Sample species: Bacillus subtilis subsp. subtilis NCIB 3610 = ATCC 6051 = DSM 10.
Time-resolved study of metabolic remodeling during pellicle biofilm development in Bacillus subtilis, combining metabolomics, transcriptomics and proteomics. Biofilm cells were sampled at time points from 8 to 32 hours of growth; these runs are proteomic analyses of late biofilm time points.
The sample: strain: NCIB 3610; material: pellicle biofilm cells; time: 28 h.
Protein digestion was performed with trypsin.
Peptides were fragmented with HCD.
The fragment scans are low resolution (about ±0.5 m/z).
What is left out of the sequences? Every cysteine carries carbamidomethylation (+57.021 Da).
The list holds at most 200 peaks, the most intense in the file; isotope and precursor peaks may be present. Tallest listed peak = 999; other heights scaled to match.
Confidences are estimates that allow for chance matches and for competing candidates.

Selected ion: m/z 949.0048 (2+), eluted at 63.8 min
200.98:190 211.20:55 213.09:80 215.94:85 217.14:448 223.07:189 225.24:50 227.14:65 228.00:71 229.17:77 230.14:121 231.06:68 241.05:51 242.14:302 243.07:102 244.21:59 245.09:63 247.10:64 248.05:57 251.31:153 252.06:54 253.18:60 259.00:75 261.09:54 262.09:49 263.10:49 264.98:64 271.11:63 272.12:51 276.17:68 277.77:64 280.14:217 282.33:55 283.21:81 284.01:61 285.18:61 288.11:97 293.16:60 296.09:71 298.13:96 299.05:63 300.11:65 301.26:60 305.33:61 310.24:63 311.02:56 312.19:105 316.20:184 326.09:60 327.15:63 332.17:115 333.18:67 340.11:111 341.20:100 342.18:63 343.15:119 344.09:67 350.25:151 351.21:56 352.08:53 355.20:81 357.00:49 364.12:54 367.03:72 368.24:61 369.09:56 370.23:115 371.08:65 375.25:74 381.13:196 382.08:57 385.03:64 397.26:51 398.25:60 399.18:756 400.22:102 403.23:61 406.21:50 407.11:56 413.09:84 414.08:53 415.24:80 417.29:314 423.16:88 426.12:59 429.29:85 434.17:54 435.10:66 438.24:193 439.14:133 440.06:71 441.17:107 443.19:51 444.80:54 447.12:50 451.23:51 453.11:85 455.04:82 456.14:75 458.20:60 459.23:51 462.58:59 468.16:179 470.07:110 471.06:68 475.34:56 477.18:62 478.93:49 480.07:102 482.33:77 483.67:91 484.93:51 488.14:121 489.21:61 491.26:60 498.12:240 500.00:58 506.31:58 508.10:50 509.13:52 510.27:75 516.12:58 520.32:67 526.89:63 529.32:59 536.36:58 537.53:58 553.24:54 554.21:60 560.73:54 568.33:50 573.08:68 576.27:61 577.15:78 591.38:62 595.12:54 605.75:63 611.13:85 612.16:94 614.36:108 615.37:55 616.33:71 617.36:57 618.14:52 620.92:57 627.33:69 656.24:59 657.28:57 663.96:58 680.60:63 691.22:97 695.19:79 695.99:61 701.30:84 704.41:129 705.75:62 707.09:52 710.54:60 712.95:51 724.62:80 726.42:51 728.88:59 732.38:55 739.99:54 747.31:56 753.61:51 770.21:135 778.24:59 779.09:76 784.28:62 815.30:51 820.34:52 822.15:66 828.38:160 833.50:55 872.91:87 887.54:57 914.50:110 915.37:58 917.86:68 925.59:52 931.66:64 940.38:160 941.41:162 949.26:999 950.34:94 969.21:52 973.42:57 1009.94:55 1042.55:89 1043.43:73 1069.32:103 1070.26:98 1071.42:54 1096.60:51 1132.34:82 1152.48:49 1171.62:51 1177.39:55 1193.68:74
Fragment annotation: 305.33 y3 +TGK; 468.16 y4 +Y; 828.38 y7 +FNV; 941.41 y8 +L; 1042.55 y9 +T; 1171.62 y10 +E; 217.14 b2 +SE; 316.20 b3 +V; 417.29 b4 +T; 516.12 b5 +V; 726.42 b7 +PL; 451.23 y4-NH3; 298.13 b3-H2O; 399.18 b4-H2O; 498.12 b5-H2O; 288.11 a3 or y3-NH3; 400.22 b4-H2O isotope; 1043.43 y9 isotope
Candidates, best first:
- SEVTVPLETLFNVYTGK	0.99
Mass error: +3.7 ppm
Organism: Bacillus subtilis
Observed mass: 1895.995 Da